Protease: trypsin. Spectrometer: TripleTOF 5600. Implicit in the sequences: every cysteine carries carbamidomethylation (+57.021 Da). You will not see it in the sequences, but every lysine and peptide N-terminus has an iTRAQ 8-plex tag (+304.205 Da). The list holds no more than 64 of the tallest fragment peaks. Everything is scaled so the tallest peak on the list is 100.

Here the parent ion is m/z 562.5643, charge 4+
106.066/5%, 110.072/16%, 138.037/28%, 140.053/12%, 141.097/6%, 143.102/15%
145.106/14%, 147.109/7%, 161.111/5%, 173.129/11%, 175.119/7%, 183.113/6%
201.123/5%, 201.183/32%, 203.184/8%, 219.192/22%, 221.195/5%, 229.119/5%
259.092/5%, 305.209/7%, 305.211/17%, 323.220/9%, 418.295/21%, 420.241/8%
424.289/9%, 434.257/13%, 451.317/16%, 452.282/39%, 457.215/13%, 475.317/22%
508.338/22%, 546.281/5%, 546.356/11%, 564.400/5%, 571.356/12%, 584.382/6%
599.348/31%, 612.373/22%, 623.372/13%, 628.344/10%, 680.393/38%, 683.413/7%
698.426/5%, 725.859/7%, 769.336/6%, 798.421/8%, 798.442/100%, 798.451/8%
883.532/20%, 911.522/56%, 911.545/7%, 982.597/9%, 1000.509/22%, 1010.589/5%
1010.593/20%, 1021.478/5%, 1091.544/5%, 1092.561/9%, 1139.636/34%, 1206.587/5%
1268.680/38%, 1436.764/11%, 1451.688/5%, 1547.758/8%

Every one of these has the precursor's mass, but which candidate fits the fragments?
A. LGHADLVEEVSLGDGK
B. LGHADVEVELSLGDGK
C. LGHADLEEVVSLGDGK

The answer is A.

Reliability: 0.99
Ions assigned: 798.442 b5; 911.522 b6; 1268.680 b9; 680.393 y4; 1139.636 b8; 508.338 y2; 475.317 b2; 612.373 b3; 418.295 b1; 1010.593 b7; 883.532 a6; 305.211 intact tag; 451.317 y1; 110.072 immonium H; 623.372 y3; 173.129 SL-CO internal; 1436.764 b11-H2O; 982.597 a7; 683.413 b4; 183.113 SL-H2O internal; 584.382 a3; 201.123 SL internal; 229.119 DL internal; 259.092 EE internal